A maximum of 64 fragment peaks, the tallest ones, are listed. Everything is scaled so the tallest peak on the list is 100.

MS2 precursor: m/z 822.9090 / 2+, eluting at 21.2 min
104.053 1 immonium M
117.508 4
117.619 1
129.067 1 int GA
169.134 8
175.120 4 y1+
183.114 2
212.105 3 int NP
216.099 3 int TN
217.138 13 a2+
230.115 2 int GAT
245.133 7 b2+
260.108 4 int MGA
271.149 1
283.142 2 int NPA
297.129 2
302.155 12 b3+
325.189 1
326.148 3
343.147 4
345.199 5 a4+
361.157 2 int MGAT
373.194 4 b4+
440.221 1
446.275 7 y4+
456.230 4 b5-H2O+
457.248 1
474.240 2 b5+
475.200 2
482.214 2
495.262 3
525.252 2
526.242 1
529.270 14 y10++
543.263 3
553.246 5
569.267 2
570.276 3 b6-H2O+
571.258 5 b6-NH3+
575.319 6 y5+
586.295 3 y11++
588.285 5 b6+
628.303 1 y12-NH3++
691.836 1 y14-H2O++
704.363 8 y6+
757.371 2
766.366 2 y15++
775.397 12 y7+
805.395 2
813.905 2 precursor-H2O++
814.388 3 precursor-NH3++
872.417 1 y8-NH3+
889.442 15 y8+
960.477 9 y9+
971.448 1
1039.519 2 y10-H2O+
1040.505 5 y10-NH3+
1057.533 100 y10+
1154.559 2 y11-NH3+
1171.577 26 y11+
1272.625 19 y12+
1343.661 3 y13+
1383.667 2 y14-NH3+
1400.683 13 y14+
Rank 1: LMGATNPANAEEGTIR
Est. probability: 99%
Could also be: none
Matched intensity: 86%; Protein match: Nucleoside diphosphate kinase (ndk, A0A4V0YQQ5); Residues: 87-102; Neutral mass: 1643.803 Da; Stretches of unproven order: G13-I15

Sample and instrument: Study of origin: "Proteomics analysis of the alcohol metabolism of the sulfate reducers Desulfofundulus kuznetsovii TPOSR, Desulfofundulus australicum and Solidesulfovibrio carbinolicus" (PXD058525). Conditions of this sample: material: cells; genotype: wild type; treatment: electron donor: methanol; dose: 20 mM; medium: sulfate basal medium with cobalt and vitamin B12; time: mid-exponential phase. Digestion was done with trypsin. Instrument: Orbitrap Exploris 480 (fragmentation by HCD).